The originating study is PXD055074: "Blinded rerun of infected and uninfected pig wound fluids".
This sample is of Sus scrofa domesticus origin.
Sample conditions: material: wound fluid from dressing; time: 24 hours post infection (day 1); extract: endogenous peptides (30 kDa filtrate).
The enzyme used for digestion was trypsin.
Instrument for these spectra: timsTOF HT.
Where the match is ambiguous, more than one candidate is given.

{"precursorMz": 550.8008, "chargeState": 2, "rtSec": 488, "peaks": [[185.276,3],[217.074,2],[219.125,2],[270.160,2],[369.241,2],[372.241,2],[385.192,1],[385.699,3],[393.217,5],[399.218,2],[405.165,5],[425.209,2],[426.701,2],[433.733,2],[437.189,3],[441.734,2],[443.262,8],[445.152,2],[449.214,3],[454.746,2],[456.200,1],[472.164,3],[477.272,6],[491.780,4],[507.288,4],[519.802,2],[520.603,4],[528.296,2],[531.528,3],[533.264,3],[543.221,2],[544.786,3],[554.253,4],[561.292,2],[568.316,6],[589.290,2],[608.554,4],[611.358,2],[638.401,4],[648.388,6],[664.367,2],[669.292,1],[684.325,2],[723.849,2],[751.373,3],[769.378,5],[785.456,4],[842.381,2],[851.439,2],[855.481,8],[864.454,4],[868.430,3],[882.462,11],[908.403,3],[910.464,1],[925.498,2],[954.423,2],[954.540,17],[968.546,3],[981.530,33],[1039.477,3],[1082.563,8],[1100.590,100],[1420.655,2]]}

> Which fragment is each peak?
648.388 is y6, 554.253 is b5, 769.378 is b7 +SK, 385.192 is b7²⁺, 882.462 is b8 +L, 441.734 is b8²⁺, 981.530 is b9 +V, 751.373 is b7-H2O, 864.454 is b8-H2O, 1100.590 is precursor, 425.209 is VHTS internal

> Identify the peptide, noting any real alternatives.
  SEVHTSKLVT (very high)

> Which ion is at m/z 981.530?
m/z 981.530 is b9: the first 9 residues (SEVHTSKLV), charge 1+.

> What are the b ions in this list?
b5, b7, b8 and b9.

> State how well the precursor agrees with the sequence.
Referenced to the computed m/z of 550.8009, the error is -0.3 ppm.

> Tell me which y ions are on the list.
y6.